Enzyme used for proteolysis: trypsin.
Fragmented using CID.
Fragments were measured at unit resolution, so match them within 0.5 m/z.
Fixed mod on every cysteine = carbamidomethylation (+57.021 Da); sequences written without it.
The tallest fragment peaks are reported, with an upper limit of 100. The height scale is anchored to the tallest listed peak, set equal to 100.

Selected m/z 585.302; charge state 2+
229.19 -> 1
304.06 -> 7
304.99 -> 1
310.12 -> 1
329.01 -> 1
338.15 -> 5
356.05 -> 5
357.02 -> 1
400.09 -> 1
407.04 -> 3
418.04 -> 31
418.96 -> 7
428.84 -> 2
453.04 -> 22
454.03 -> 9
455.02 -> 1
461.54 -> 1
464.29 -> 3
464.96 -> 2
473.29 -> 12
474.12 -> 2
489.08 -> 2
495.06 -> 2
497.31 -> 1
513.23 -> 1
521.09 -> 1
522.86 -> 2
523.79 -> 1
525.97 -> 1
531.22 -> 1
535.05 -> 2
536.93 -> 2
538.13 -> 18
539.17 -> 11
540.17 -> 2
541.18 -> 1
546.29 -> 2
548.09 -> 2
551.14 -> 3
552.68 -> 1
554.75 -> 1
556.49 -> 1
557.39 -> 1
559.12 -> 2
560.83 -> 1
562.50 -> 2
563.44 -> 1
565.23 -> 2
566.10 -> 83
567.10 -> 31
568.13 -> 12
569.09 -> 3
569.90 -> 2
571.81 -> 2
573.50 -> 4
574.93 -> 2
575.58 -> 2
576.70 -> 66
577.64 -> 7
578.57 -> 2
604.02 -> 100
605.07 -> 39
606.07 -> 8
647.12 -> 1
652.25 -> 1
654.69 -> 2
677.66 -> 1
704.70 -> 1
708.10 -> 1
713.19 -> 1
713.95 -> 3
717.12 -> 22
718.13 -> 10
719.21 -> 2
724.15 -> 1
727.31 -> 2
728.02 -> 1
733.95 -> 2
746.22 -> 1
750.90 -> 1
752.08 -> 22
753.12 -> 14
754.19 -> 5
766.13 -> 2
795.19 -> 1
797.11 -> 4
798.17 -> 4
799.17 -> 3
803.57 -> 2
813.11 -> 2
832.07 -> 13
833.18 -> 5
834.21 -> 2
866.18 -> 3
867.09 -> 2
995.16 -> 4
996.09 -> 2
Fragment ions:
ion	m/z
y2+ +ER	304.06
y3+ +N	418.04
y4+ +W	604.02
y5+ +I	717.12
y6+ +D	832.07
y7++ +L	473.29
b3+ +[Gln->pyro-Glu]-QLL	338.15
b4+ +D	453.04
b5+ +I	566.10
b6+ +W	752.08
b7+ +N	866.18
b8+ +E	995.16
a5+	538.13
y3+ iso1	418.96
b4+ iso1	454.03
b5+ iso1	567.10
y4+ iso1	605.07
y5+ iso1	718.13
b6+ iso1	753.12
y6+ iso1	833.18
b7+ iso1	867.09
b8+ iso1	996.09
Peptide: [Gln->pyro-Glu]-QLLDIWNER (firm)
Calculated monoisotopic mass: 1168.5877 Da
Backbone bonds with an ion: 7 of 8